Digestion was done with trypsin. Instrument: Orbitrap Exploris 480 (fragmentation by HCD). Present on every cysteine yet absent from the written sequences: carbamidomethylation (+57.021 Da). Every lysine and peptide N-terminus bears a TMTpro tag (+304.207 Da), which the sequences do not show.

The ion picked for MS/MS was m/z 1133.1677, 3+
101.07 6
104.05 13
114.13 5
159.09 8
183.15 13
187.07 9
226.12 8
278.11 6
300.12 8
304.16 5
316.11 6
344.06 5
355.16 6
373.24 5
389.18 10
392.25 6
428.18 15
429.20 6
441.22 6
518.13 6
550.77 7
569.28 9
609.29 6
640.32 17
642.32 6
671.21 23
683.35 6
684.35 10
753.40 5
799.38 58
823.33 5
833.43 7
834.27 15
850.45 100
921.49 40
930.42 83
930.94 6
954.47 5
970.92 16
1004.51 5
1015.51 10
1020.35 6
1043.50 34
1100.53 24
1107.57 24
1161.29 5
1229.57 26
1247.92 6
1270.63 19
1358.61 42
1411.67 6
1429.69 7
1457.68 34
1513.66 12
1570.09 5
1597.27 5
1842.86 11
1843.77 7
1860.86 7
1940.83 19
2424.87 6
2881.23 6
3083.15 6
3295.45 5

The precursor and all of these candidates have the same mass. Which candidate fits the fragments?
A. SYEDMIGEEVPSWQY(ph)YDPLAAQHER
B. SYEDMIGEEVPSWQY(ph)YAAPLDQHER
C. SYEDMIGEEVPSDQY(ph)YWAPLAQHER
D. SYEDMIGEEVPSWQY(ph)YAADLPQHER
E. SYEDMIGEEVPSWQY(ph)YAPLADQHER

Pick C, SYEDMIGEEVPSDQY(ph)YWAPLAQHER. Count of matched b and y ions: 17 for A, 15 for B, 22 for C, 15 for D and 15 for E.

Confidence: 98%
Peak identities:
y7: 850.45
b5: 930.42
b4: 799.38
b9: 1358.61
y8: 921.49
b10: 1457.68
b6: 1043.50
b8: 1229.57
b7: 1100.53
y9: 1107.57
internal-PSDQY(ph): 671.21
y10: 1270.63
y15: 1940.83
y5: 640.32
y15++: 970.92
internal-PSDQY(ph)Y: 834.27
internal-PSDQ: 428.18
Imm-M: 104.05
y11: 1513.66
a6: 1015.51
b3: 684.35
y4: 569.28
internal-GE: 187.07
Imm-W: 159.09
internal-PSD: 300.12
y7-NH3: 833.43
a10: 1429.69
y14: 1843.77
internal-IGEE: 429.20
y3: 441.22
internal-GEE: 316.11
Imm-Q: 101.07
b1: 392.25
y6: 753.40
y2: 304.16